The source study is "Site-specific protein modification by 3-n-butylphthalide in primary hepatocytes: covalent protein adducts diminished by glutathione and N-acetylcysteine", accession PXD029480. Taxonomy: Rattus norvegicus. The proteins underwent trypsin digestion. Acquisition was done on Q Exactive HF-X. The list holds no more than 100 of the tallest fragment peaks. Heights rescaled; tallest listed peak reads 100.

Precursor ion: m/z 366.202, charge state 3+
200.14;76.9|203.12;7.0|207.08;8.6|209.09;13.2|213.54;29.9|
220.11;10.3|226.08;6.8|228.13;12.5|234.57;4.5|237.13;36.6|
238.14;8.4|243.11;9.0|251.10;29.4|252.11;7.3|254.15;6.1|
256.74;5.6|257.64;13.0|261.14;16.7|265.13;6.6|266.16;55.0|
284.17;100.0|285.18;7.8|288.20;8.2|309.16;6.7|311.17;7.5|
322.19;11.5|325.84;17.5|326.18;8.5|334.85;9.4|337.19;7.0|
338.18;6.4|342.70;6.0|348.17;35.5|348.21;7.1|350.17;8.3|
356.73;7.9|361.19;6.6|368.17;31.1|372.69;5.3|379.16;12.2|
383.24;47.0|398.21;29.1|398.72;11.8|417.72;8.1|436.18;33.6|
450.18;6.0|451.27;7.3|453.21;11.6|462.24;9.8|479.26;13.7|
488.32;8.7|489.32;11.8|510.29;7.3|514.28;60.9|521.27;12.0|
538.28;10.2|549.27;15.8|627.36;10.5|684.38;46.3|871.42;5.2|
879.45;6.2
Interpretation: NLGQGIMVHK, almost certain
Formula: C47H81N15O13S
Intensity explained: 48%
Neutral mass: 1095.584 Da
Stretches of unproven order: N1-L2, G3-Q4, H9-K10
Assignments: a2 = 200.14, b2 = 228.13, y4 2+ = 257.64, y2-H2O = 266.16, y2 = 284.17, y6 2+ = 342.70, MVH internal = 368.17, y3 = 383.24, y7-NH3 2+ = 398.21, b5-NH3 = 453.21, y4 = 514.28, y5 = 627.36, y6 = 684.38